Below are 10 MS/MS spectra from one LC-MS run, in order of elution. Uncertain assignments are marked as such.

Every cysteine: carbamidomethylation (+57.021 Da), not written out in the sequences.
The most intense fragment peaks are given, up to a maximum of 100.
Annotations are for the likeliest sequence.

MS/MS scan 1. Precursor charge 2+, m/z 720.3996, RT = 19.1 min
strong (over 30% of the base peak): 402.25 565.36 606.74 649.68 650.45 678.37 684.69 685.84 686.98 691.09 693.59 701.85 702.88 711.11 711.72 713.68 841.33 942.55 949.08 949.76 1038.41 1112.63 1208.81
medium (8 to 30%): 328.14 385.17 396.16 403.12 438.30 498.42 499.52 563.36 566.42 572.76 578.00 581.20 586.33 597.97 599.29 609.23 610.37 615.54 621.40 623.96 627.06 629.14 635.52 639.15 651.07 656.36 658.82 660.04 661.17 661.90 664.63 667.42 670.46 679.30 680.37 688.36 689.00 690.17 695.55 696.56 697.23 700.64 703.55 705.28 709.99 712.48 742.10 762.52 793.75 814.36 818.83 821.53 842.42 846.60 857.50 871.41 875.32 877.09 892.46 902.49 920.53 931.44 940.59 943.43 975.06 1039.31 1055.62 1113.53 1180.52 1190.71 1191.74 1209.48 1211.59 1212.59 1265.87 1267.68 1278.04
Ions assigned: none
Best match: unidentified

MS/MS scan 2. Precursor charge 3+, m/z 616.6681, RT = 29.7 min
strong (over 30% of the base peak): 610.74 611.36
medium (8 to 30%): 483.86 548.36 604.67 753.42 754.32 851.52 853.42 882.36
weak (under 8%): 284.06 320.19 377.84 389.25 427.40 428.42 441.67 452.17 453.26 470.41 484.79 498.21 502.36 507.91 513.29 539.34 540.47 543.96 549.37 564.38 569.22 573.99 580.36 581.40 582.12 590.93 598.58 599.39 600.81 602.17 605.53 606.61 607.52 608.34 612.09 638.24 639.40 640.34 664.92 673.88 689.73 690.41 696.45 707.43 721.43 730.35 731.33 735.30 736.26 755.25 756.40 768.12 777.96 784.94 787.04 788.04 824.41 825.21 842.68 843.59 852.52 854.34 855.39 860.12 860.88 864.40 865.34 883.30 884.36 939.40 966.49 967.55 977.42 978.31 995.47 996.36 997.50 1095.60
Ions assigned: none
Best match: none found

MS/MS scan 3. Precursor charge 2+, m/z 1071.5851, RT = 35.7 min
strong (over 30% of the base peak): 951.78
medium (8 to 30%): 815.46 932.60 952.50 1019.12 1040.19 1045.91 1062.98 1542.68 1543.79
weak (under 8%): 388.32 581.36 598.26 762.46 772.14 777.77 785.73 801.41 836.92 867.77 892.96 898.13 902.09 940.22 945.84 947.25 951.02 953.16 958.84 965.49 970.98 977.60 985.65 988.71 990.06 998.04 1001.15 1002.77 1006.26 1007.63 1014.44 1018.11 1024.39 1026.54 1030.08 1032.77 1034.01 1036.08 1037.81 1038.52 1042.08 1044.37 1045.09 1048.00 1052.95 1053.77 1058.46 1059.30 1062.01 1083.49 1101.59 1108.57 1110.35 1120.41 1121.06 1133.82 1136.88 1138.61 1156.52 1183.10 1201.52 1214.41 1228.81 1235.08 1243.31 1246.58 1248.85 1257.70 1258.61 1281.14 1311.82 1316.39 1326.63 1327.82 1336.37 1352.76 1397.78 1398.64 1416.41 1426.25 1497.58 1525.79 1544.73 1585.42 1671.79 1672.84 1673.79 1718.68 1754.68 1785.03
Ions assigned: none
Best match: unknown

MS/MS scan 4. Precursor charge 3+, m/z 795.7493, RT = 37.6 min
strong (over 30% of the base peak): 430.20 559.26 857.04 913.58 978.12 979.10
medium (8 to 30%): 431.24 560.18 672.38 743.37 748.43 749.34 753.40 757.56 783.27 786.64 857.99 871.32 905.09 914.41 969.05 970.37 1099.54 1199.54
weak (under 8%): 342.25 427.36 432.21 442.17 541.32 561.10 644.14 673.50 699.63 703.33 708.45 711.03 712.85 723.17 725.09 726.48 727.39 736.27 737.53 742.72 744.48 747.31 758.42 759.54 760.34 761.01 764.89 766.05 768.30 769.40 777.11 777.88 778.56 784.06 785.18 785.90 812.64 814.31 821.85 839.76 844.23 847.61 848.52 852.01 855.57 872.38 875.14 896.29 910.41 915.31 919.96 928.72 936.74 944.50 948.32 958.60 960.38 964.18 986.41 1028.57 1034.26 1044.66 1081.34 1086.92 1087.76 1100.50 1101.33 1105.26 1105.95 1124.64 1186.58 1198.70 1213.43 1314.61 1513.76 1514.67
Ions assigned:
430.20: y4
978.12: b18(2+)
913.58: b17(2+)
857.04: b16(2+)
559.26: y5
969.05: b18-H2O(2+)
748.43: b14-H2O(2+)
672.38: y6
871.32: y8 or y16(2+)
757.56: b14(2+)
431.24: y4+i
743.37: y7 or b7
560.18: y5+i
970.37: y9
1099.54: b10
1198.70: b11
986.41: b9
1513.76: b14
1100.50: b10+i
673.50: y6+i
342.25: b3
1186.58: y11
1514.67: b14+i
Best match: VIESQSVDQIVDTVQALEPGTR via the M+1 peak, high

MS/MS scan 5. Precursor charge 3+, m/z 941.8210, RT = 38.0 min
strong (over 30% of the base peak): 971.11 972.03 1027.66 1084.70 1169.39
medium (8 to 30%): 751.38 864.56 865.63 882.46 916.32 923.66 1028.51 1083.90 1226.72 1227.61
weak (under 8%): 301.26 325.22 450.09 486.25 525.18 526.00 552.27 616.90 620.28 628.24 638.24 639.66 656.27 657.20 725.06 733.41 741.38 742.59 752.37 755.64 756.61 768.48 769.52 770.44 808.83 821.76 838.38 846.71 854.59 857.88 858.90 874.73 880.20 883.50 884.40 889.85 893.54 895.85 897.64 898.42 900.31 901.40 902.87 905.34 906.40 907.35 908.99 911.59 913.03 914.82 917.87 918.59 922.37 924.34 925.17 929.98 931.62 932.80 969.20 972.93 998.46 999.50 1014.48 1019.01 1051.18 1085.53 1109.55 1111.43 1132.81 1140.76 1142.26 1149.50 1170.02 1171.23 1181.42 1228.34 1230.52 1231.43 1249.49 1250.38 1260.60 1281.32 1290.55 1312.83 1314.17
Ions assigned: none
Best match: unknown

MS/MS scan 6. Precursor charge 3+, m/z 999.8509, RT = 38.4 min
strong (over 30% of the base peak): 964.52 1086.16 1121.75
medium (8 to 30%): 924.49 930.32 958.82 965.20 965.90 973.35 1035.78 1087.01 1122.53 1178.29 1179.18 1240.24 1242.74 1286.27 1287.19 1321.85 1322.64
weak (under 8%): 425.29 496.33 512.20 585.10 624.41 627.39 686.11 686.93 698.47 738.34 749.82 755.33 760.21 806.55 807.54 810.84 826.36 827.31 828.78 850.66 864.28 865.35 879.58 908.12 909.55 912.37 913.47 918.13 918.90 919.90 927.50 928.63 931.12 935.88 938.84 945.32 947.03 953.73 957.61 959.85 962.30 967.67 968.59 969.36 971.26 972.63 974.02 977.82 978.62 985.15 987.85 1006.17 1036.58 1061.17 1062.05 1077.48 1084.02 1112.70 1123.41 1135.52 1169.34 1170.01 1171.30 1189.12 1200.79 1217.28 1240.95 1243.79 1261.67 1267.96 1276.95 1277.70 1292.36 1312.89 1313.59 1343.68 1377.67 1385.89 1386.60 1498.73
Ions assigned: none
Best match: not identified

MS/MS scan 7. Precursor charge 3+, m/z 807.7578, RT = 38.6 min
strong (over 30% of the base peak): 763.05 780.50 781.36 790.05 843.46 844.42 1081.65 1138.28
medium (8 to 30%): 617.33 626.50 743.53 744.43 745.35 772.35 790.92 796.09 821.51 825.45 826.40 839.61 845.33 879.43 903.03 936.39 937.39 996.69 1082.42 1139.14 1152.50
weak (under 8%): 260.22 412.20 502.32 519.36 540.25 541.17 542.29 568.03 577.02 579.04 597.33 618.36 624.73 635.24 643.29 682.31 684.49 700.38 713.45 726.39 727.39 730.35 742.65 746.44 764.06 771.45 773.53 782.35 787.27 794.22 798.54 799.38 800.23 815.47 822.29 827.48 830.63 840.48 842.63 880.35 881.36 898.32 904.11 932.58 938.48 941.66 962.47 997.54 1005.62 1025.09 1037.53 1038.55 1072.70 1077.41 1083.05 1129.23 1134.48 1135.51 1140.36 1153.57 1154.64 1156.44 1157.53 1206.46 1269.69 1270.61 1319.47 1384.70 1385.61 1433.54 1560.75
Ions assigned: none
Best match: unidentified

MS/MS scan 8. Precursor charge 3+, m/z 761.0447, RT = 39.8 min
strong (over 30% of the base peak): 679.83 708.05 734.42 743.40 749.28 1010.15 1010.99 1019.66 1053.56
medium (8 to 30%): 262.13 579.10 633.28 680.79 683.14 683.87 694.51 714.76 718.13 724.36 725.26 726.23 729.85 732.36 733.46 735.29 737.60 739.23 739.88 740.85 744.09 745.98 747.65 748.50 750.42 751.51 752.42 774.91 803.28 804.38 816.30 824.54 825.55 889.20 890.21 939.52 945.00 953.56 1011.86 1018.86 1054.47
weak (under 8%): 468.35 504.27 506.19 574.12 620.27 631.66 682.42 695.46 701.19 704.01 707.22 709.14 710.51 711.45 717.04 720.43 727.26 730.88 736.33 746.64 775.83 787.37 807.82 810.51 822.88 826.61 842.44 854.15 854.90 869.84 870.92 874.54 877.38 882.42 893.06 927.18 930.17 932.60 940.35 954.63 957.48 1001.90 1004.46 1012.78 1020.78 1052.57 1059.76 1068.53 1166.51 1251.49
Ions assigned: none
Best match: no confident match

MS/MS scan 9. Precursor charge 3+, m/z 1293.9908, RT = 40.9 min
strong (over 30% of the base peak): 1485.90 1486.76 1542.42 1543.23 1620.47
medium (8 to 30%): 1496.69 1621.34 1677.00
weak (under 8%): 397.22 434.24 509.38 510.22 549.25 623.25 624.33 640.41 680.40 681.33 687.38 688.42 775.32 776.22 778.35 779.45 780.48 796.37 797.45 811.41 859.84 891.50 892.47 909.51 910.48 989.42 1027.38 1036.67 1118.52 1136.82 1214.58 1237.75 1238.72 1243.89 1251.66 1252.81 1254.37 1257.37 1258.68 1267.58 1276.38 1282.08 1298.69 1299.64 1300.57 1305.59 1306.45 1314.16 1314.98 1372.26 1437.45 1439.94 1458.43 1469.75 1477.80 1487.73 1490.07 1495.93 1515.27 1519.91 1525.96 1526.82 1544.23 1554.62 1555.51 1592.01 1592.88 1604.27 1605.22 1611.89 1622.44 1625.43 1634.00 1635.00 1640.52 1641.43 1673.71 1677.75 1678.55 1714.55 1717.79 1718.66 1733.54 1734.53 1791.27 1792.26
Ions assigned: none
Best match: unassigned

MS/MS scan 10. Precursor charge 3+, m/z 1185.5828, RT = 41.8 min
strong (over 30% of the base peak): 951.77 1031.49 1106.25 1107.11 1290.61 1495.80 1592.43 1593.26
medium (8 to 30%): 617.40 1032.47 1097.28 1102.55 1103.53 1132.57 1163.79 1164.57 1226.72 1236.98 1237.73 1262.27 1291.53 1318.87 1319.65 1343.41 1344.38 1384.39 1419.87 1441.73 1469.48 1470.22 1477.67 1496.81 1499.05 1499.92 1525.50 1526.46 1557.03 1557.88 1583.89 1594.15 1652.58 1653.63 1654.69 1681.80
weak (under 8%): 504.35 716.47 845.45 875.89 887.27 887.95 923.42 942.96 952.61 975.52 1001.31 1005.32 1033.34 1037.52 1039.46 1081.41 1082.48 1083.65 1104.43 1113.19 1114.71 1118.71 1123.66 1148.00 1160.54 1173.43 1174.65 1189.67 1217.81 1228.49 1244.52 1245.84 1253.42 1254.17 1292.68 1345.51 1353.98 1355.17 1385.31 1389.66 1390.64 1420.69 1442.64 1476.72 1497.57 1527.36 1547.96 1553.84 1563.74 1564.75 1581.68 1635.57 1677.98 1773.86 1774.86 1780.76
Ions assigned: none
Best match: no peptide assigned

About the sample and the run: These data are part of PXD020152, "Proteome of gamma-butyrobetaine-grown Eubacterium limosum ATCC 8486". The sample was obtained from Eubacterium limosum. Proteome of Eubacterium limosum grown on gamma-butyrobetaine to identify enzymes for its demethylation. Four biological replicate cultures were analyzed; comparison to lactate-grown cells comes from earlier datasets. Sample conditions: strain: ATCC 8486; genome: CP019962.1; material: cells; treatment: gamma-butyrobetaine as growth substrate; dose: 50 mM; medium: defined anaerobic low salt medium. The protein sample was treated with trypsin for digestion. Instrument: Orbitrap Fusion. Fragment masses are of low resolution, good to about 0.5 m/z.